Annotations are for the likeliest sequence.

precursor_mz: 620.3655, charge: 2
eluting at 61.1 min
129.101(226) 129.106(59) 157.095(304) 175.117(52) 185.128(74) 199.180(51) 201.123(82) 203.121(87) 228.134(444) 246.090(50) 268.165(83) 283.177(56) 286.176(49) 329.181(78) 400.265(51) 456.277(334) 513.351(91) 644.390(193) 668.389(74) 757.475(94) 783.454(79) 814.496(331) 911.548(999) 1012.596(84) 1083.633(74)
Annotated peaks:
  400.27 y3 +RPK
  513.35 y4 +I
  644.39 y5 +M
  757.48 y6 +L
  814.50 y7 +G
  911.55 y8 +P
  456.28 y8(2+)
  1012.60 y9 +T
  1083.63 y10 +A
  157.10 b1 +(carb)-L
  228.13 b2 +A
  329.18 b3 +T
  129.10 a1
  268.17 int. PGL
  668.39 int. PGLMIR
Leading candidate: (carb)-LATPGLMIRPK (prob. 0.99)
Molecular formula: C55H98N16O14S; Theoretical neutral mass: 1238.7169 Da; Mass error: -0.4 ppm; Share of listed intensity explained: 84%; Backbone bonds with an ion: 8 of 10; Taxon: Homo sapiens; Order taken from the database: R9-K11

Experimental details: The sample comes from Homo sapiens. Cleavage enzyme: trypsin. The technique used to fragment the peptides was HCD.